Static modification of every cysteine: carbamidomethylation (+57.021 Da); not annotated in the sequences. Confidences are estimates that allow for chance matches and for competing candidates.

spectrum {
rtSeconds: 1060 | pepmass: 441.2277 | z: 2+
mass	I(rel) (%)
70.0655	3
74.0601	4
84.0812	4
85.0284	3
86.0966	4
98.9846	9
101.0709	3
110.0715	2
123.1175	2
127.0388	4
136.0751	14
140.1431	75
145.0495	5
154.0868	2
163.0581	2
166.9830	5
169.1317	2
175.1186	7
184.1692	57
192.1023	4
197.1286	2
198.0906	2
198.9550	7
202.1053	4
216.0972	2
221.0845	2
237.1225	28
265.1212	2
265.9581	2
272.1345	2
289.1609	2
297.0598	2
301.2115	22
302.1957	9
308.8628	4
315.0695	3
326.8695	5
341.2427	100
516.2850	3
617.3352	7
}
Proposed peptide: TYTNLNR (low, 40%)
Measured neutral mass: 880.441 Da
Ion assignments:
237.1225 a2
136.0751 imm. Y
617.3352 y5
175.1186 y1
86.0966 imm. L/I
74.0601 a1
516.2850 y4
265.1212 b2
289.1609 y2
272.1345 y2-NH3

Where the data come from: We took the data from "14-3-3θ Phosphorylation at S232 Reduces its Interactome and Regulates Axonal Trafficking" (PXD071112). The sample under study is from Mus musculus. Sample conditions: material: cerebral cortex; genotype: Cre control; sex: male; time: 3 months of age; extract: anti-14-3-3θ immunoprecipitation. Digestion of the proteins employed trypsin. Which instrument and fragmentation? LTQ Orbitrap Velos and HCD.